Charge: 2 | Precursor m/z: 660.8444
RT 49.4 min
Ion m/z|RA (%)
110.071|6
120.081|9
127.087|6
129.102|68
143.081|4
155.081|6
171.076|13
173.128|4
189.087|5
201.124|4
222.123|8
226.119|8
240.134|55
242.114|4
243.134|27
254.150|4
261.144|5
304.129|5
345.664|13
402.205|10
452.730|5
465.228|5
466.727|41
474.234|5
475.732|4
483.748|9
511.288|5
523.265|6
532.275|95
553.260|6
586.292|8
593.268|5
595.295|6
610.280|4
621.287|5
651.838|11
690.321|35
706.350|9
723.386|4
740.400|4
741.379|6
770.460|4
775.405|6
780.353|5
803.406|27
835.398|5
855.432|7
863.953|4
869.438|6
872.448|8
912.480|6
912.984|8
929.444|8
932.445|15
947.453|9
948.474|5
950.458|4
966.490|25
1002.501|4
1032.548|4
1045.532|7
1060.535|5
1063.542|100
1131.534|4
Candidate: EKPPQTEHIEL (high, 99%)
Modified residues: none
Explained intensity: 59%
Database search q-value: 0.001
From protein: Liver carboxylesterase 1 (CES1, P23141)
Protein positions: 557-567
Taxon: Homo sapiens
Precursor neutral mass: 1319.674 Da
Stretches of unproven order: E1-K2, T6-E7
Assigned peaks: {"imm(H)": 110.071, "int PQ": 226.119, "b2-H2O+": 240.134, "y2-H2O+": 243.134, "y2+": 261.144, "b8-H2O++": 465.228, "b8++": 474.234, "y8++": 483.748, "y4+": 511.288, "y9-H2O++": 523.265, "y9++": 532.275, "int PPQTE": 553.260, "b10-H2O++": 586.292, "int PQTEH": 593.268, "b10++": 595.295, "parent-H2O++": 651.838, "int PPQTEH": 690.321, "int PQTEHI": 706.350, "y6+": 741.379, "y7+": 869.438, "b8-H2O+": 929.444, "b8+": 947.453, "y8-H2O+": 948.474, "y8+": 966.490, "a9+": 1032.548, "y9-H2O+": 1045.532, "b9+": 1060.535, "y9+": 1063.542}

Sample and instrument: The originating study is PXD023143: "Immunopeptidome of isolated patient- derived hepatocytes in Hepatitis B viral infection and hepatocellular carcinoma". Source species: Homo sapiens. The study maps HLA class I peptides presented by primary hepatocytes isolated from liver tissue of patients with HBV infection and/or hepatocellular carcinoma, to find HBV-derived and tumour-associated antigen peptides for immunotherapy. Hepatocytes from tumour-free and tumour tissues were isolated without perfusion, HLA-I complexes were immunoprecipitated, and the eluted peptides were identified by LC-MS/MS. Recorded for this sample: extract: HLA-I bound peptides (immunoprecipitation). The peptides under study were measured in the absence of a protease digestion step. MS instrument: Orbitrap Fusion Lumos | fragmentation: HCD.